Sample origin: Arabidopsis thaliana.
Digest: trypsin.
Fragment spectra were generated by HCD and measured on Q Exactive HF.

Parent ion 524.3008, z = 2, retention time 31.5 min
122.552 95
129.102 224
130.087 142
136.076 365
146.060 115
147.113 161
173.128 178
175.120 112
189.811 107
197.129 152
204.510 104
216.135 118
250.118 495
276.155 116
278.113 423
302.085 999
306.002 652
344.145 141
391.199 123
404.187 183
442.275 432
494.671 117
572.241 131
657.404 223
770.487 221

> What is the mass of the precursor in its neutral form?
1046.587 Da, calculated as (m/z − 1.00728) × 2.

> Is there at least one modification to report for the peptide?
No, none.

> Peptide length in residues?
The peptide is 9 residues long.

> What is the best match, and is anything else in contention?
NYLSKPVAR
Certainty: near certain

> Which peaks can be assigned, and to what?
y1 = 175.12; y4 = 442.28; y6 = 657.40; y7 = 770.49; b2 = 278.11; b3 = 391.20; a2 = 250.12; imm. Y = 136.08